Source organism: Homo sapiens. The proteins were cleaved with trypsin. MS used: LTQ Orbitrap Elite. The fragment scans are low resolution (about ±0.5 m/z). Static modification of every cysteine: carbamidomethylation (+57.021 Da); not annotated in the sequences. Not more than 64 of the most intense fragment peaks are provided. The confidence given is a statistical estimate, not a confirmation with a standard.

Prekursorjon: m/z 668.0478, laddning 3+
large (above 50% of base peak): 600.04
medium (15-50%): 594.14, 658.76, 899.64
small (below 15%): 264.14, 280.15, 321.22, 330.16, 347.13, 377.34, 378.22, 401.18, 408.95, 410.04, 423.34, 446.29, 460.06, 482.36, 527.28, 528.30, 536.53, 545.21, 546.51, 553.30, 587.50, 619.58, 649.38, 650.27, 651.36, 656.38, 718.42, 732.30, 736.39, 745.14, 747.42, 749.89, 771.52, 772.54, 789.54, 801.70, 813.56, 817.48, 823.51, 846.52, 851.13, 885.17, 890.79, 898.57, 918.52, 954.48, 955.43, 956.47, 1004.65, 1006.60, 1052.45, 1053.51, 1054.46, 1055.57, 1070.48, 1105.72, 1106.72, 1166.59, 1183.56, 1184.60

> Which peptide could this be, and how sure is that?
GFPVLLHYQTVSEPAVIK[Label:2H(4)]
P(correct): 99%
Alternative assignments: -

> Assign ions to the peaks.
600.04 y16^3, 899.64 y16^2, 594.14 y16-H2O^3, 649.38 y17^3, 619.58 b11-H2O^2 or y11^2, 747.42 y7, 801.70 y14^2, 851.13 y15^2, 745.14 y13^2, 846.52 y8, 264.14 y2

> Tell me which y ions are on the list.
y2, y7, y8, y13, y14, y15, y16 and y17.

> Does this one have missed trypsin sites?
It has none.

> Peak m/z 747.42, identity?
The peak at m/z 747.42 comes from y7, that is, the last 7 residues (SEPAVIK), charge 1+.

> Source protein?
HBS1-like protein (HBS1L, Q9Y450), residues 597 to 614.